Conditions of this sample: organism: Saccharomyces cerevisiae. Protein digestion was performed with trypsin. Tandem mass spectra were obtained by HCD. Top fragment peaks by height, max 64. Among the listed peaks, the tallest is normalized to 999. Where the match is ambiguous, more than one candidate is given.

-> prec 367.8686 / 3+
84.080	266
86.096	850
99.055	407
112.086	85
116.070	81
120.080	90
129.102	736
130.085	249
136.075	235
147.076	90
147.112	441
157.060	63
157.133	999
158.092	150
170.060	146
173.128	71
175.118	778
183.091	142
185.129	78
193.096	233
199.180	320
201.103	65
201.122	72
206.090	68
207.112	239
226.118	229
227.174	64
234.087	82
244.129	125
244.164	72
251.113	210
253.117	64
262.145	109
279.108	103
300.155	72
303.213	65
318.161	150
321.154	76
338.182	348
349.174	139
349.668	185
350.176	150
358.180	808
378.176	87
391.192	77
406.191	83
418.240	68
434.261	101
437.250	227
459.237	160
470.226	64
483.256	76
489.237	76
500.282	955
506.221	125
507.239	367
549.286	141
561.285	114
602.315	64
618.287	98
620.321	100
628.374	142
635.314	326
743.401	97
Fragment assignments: [(175.118, "y1 +R"), (500.282, "y4 +PID"), (628.374, "y5 +K"), (743.401, "y6 +D"), (459.237, "y8^2 +SS"), (185.129, "b2 +AI"), (602.315, "b6"), (158.092, "y1-NH3"), (483.256, "y4-NH3"), (157.133, "a2"), (244.164, "a3"), (84.080, "imm(K-NH3)"), (86.096, "imm(L/I)"), (112.086, "imm(R-NH3)")]
Candidate sequences:
#1 AISSDKPIDR | very high, 99%
Formula: C46H80N14O17 | Calculated mass: 1100.5826 Da | Precursor mass error: +1.3 ppm | Backbone bonds with an ion: 5 of 9 | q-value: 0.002 | Neutral mass: 1100.584 Da | Order taken from the database: A1-I2, P7-D9